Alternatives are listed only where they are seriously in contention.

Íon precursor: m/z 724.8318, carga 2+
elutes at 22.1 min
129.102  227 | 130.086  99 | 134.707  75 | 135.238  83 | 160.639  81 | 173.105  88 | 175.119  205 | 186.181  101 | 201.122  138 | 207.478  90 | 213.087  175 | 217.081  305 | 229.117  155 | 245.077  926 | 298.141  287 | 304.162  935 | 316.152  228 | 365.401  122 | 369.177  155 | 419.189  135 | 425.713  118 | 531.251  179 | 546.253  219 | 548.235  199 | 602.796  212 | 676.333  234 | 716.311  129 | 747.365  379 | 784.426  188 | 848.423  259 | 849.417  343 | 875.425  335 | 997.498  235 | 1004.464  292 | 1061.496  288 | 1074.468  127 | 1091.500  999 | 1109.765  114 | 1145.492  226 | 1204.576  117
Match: DEISEQAKEN(deam)ER (confidence 99%)
PTMs: deamidation on N10; Chemical formula: C57H93N17O27; Precursor error: +4.4 ppm; Matched intensity: 62%
Fragment matches:
- y1, 175.119
- y2, 304.162
- y3, 419.189
- y4, 548.235
- y5, 676.333
- y6, 747.365
- y7, 875.425
- y8, 1004.464
- y9, 1091.500
- y9^2+, 546.253
- y10, 1204.576
- y10^2+, 602.796
- b2, 245.077
- b10, 1145.492
- y9-NH3, 1074.468
- a2, 217.081
- precursor-NH3^2+, 716.311
- internal IS, 201.122

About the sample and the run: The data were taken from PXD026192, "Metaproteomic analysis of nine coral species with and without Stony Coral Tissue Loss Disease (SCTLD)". Recorded for this sample: organism: Pseudodiploria clivosa; material: coral nubbin (tissue with skeleton). Digestion protease: trypsin. Instrument used: Orbitrap Fusion Lumos.